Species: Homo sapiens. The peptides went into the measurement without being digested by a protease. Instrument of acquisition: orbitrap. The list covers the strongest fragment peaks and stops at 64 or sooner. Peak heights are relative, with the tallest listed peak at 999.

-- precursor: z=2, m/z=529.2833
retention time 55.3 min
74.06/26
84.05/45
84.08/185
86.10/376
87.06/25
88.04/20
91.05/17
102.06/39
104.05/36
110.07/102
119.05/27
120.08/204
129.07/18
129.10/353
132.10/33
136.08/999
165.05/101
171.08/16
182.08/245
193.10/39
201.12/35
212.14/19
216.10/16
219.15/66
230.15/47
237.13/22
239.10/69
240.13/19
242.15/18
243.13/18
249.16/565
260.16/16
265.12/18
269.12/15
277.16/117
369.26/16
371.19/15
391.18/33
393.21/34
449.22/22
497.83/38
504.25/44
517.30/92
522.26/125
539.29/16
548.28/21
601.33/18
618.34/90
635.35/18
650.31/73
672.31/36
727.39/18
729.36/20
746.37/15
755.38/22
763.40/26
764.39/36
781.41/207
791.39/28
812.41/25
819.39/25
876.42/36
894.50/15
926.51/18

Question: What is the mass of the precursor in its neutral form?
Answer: First m/z − 1.00728, then × 2: 1056.552 Da.

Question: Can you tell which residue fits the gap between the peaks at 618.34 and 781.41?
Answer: The observed gap, 163.07, agrees with the residue mass of tyrosine (Y), 163.06.

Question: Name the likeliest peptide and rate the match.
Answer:
  YLYTKEQL: 0.99

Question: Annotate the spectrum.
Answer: 132.10 (y1 +L), 260.16 (y2 +Q), 517.30 (y4 +KE), 618.34 (y5 +T), 781.41 (y6 +Y), 894.50 (y7 +L), 277.16 (b2 +YL), 242.15 (y2-H2O), 243.13 (y2-NH3), 371.19 (y3-H2O), 763.40 (y6-H2O), 764.39 (y6-NH3), 249.16 (a2), 212.14 (internal TK-H2O), 230.15 (internal TK), 265.12 (internal YT), 393.21 (internal YTK), 522.26 (internal YTKE), 74.06 (immonium T), 84.05 (immonium E-H2O), 84.08 (immonium K-NH3), 86.10 (immonium L/I), 102.06 (immonium E), 136.08 (immonium Y)